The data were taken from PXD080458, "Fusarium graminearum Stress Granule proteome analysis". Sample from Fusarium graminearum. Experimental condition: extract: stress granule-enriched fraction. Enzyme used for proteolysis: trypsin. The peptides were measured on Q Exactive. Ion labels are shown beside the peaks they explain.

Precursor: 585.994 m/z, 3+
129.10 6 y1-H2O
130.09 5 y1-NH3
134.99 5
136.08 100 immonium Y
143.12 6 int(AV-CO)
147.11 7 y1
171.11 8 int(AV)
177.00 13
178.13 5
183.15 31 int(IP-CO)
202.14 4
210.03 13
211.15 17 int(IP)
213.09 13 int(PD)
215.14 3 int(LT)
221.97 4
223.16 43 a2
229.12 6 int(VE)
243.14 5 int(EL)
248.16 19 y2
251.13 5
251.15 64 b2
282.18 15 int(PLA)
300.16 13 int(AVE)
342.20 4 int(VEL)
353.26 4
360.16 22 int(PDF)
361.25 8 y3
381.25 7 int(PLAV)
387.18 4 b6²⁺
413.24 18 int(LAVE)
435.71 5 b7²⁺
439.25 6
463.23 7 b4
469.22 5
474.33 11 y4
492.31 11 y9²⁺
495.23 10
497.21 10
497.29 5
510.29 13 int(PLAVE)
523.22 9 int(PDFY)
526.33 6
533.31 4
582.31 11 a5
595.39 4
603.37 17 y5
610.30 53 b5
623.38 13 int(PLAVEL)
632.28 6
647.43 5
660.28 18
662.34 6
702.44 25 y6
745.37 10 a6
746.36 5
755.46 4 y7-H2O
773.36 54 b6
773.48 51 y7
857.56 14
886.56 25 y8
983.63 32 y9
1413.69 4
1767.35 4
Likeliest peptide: HIPDFYPLAVELLTK (confident, 99%)
Modifications: none | Elemental formula: C85H130N18O22 | Monoisotopic mass: 1754.9607 Da | Bonds covered: 12 of 14 | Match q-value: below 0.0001 | Neutral mass: 1754.960 Da | Order taken from the database: H1-I2, P3-D4